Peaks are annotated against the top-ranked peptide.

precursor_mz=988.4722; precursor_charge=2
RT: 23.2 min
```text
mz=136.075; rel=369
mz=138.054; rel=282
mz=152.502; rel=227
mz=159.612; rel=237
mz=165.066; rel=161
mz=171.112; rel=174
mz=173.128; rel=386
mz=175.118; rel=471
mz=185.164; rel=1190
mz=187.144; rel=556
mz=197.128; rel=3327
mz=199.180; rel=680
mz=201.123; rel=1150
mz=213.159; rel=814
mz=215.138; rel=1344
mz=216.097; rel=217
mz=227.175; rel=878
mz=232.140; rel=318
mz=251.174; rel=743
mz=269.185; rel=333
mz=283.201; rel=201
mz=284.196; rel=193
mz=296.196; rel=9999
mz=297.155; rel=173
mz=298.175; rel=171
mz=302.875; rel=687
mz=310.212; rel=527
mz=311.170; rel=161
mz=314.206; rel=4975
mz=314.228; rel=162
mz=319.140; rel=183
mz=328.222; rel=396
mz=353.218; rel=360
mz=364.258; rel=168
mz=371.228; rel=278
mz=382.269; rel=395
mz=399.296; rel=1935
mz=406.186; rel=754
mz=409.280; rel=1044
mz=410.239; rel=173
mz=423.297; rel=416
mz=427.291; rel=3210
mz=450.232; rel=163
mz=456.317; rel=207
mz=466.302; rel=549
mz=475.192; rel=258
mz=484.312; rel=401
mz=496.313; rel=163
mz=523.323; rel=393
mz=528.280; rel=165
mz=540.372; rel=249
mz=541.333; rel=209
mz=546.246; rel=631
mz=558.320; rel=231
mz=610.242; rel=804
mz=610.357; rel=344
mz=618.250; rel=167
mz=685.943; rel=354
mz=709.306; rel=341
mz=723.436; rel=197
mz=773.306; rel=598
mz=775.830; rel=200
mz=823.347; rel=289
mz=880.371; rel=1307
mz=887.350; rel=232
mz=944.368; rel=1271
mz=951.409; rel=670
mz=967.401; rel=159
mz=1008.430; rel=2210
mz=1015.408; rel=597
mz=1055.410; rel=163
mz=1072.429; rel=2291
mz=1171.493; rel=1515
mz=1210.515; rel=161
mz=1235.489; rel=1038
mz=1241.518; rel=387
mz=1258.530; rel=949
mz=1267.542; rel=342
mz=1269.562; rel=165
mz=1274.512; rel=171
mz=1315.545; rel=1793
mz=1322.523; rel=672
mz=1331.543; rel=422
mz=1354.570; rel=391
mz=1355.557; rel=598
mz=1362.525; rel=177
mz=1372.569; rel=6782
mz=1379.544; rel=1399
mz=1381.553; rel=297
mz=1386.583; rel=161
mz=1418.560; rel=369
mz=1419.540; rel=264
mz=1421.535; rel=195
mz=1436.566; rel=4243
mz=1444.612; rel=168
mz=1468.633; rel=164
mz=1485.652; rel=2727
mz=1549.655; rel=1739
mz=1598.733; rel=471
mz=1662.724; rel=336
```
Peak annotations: 175.118 = y1, 232.140 = y2, 406.186 = y3, 610.242 = y5, 773.306 = y6, 887.350 = y7, 944.368 = y8, 1015.408 = y9, 1072.429 = y10, 1235.489 = y11, 618.250 = y11^2, 1322.523 = y12, 1379.544 = y13, 1436.566 = y14, 1549.655 = y15, 1662.724 = y16, 215.138 = b2, 314.206 = b3, 427.291 = b4, 540.372 = b5, 546.246 = y5-CH4SO, 709.306 = y6-CH4SO, 823.347 = y7-CH4SO, 880.371 = y8-CH4SO, 951.409 = y9-CH4SO, 1008.430 = y10-CH4SO, 1055.410 = y10-NH3, 1171.493 = y11-CH4SO, 1258.530 = y12-CH4SO, 1315.545 = y13-CH4SO, 1362.525 = y13-NH3, 1372.569 = y14-CH4SO, 1418.560 = y14-H2O, 1419.540 = y14-NH3, 1485.652 = y15-CH4SO, 1598.733 = y16-CH4SO, 197.128 = b2-H2O, 296.196 = b3-H2O, 409.280 = b4-H2O, 723.436 = b8-H2O, 187.144 = a2, 399.296 = a4, 171.112 = int IG, 173.128 = int TV-CO, 185.164 = int VI-CO, 199.180 = int II-CO, 201.123 = int TV, 213.159 = int VI, 227.175 = int II, 284.196 = int IIG, 136.075 = Y immonium
What it could be:
#1 ITVIIGGSYGAGNYGM(+15.99)C(+71.04)GR (90%)
Modified residues: oxidation on M16 and propionamide on C17; Mass error: +0.3 ppm; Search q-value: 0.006; From protein: Methylcrotonoyl-CoA carboxylase beta chain, mitochondrial (Mccc2, Q3ULD5); Position in protein: 437-455; Organism: Mus musculus; Measured neutral mass: 1974.930 Da; Order not fixed by the main ion series: I1-T2, G15-M16

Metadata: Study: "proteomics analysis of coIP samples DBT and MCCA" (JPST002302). The material is from Mus musculus. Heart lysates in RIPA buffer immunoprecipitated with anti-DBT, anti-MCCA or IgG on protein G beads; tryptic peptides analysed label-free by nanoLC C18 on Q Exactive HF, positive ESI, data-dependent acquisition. Recorded for this sample: genotype: wild type; treatment: anti-MCCA antibody pull-down. Digestion enzyme: trypsin. Method used for fragmentation: HCD.